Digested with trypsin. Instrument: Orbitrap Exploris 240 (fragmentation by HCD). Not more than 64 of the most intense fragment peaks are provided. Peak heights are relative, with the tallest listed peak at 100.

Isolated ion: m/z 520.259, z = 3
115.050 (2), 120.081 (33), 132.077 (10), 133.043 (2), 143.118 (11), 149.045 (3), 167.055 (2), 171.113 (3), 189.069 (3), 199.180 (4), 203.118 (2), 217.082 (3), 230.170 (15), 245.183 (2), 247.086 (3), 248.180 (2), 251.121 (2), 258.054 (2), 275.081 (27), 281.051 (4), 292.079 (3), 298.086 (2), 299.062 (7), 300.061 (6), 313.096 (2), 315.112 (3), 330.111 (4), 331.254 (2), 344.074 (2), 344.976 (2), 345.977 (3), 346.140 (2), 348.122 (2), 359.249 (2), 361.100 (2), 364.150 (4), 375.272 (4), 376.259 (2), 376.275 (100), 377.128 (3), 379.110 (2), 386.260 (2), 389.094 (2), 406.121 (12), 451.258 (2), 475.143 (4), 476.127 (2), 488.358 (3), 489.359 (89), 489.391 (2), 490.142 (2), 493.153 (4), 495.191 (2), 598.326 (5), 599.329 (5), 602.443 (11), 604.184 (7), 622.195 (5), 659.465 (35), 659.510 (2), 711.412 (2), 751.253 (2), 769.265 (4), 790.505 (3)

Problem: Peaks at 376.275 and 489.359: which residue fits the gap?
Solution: gap=113.084; residue=leucine or isoleucine (L/I); residue mass=113.084

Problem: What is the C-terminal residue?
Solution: Residue: lysine (K).

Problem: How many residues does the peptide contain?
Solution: Residues: 11.

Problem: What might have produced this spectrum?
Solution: NC(+57.02)MSEFMGLIK(+229.16) (near certain, 99%)

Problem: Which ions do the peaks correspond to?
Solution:
120.081 immonium F
133.043 immonium C(cam)
143.118 int(GL-CO)
171.113 int(GL)
189.069 int(MG)
217.082 int(SE)
230.170 tag ion
245.183 y2 2+
247.086 a2
258.054 b2-NH3
275.081 b2
292.079 int(C(+57.02)M)
330.111 int(MSE-H2O)
346.140 int(SEF-H2O)
348.122 int(MSE)
359.249 y1-NH3
361.100 int(C(+57.02)MS-H2O)
364.150 int(SEF)
376.275 y1
379.110 int(C(+57.02)MS)
389.094 b3-NH3
406.121 b3
475.143 b4-H2O
476.127 b4-NH3
489.359 y2
493.153 b4
495.191 int(MSEF)
602.443 y3
604.184 b5-H2O
622.195 b5
659.465 y4
751.253 b6-H2O
769.265 b6
790.505 y5

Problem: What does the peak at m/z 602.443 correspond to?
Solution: The signal at m/z 602.443 is annotated y3: the last 3 residues (LIK), charge 1+.

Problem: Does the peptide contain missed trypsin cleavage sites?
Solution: The peptide contains none.

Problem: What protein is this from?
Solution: Homogentisate 1,2-dioxygenase (Hgd, O09173), residues 337 to 347.

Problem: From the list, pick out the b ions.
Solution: b2, b3, b4, b5 and b6.